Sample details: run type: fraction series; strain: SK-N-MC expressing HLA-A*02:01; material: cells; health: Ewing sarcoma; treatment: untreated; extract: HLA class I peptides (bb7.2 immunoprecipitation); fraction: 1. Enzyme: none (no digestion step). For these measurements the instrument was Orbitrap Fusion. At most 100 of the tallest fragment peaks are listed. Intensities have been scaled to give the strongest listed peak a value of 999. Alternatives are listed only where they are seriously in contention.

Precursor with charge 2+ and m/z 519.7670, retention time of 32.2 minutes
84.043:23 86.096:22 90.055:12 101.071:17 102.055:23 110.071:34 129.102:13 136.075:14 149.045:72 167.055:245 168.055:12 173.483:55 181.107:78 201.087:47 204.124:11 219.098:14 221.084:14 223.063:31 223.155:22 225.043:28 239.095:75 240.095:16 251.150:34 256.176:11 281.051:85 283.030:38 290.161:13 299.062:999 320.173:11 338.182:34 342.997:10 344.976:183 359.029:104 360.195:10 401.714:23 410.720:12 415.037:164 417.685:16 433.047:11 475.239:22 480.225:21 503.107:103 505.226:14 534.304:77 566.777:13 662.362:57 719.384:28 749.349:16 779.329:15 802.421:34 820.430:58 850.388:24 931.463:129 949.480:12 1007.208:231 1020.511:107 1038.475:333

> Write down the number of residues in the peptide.
10 residues in total.

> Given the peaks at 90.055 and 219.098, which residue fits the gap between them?
Measured gap 129.043 versus residue mass 129.043: a match to glutamate (E).

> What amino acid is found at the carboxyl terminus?
A, that is, alanine.

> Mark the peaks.
mz,ion
90.055,y(1)
219.098,y(2)
505.226,y(5)
251.150,b(2)
338.182,b(3)
534.304,b(5)
662.362,b(6)
719.384,b(7)
360.195,b(7)++
820.430,b(8)
410.720,b(8)++
949.480,b(9)
475.239,b(9)++
201.087,y(2)-H2O
320.173,b(3)-H2O
802.421,b(8)-H2O
401.714,b(8)-H2O++
931.463,b(9)-H2O
223.155,a(2)
84.043,E-H2O immonium
86.096,L/I immonium
101.071,Q immonium
102.055,E immonium
110.071,H immonium

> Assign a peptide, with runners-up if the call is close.
HLSPVQGTEA (very strong, 99%)

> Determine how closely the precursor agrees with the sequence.
The m/z should be 519.7644 in theory, so the error is +5.1 ppm.

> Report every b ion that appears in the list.
b2, b3, b5, b6, b7, b8 and b9.

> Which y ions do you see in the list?
y1, y2 and y5.

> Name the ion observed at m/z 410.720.
m/z 410.720 is due to b(8)++, that is, the first 8 residues (HLSPVQGT), charge 2+.